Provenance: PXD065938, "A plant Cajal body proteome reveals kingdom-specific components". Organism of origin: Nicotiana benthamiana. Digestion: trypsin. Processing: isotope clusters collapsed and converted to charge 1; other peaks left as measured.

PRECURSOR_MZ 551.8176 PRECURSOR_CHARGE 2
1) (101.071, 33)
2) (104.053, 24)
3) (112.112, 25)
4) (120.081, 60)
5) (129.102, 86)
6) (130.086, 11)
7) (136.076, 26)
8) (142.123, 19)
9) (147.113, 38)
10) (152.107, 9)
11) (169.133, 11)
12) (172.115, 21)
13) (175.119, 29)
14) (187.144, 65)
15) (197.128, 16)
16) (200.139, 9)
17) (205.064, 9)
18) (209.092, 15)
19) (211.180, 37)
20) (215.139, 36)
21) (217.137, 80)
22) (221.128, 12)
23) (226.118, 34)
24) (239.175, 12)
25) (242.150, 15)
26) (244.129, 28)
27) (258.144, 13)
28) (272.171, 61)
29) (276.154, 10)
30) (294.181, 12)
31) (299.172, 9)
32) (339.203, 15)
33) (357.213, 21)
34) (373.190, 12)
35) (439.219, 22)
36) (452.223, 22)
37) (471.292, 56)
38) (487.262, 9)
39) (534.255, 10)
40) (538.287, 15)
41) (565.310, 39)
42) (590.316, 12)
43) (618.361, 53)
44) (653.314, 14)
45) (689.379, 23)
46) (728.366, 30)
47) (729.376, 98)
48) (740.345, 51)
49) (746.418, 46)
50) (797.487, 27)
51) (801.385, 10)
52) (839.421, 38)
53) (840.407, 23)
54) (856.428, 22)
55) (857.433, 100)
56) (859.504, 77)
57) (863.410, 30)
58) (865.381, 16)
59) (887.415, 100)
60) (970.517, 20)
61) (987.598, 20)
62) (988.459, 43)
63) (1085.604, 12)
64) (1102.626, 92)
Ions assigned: 101.071 Imm-Q; 120.081 Imm-F; 129.102 y1-H2O; 130.086 y1-NH3; 147.113 y1; 226.118 b2-H2O; 244.129 b2; 339.203 b3-H2O; 357.213 b3; 373.190 int. QFP; 471.292 y4; 618.361 y5; 746.418 y6; 859.504 y7; 987.598 y8; 1102.626 precursor
Putative IDs:
1) DKLQFPNLK	near certain
Mods: none
Chemical formula: C51H83N13O14
Theoretical neutral mass: 1101.6182 Da
Error: +2.2 ppm
Bond coverage: 6 of 8
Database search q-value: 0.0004
Precursor neutral mass: 1101.621 Da
Residues the ladder does not order: P6-L8